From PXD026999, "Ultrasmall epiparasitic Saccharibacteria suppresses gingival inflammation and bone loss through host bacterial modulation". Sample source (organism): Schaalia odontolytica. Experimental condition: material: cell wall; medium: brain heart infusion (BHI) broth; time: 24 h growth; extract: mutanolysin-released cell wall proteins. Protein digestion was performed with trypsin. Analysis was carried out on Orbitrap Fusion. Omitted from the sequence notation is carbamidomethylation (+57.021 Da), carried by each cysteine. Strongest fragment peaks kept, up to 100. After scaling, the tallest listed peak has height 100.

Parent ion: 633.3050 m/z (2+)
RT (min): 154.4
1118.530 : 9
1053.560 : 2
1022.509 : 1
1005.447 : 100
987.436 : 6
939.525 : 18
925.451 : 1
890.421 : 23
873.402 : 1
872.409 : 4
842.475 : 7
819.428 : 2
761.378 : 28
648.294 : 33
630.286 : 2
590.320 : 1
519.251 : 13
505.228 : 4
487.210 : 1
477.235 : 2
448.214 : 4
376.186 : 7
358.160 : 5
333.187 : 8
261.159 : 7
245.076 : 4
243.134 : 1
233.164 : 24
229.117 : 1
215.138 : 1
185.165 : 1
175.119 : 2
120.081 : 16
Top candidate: FLDELEADSAR
Confidence: near certain
Modified residues: none
Formula: C54H84N14O21
Theoretical neutral mass: 1264.5935 Da
Share of listed intensity explained: 89%
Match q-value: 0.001
Protein: ATP synthase subunit b (atpF, A0A2I1I0T5)
Protein positions: 171-181
Stretches of unproven order: S9-A10
Fragment matches: {"imm(F)": 120.081, "y1": 175.119, "internal-EL-CO": 215.138, "internal-LD": 229.117, "a2": 233.164, "internal-EL": 243.134, "internal-DE": 245.076, "b2": 261.159, "y3": 333.187, "internal-LDE": 358.160, "b3": 376.186, "y4": 448.214, "a4": 477.235, "b4": 505.228, "y5": 519.251, "y6-H2O": 630.286, "y6": 648.294, "y7": 761.378, "y8-H2O": 872.409, "y8": 890.421, "y9-H2O": 987.436, "y9": 1005.447, "y10": 1118.530}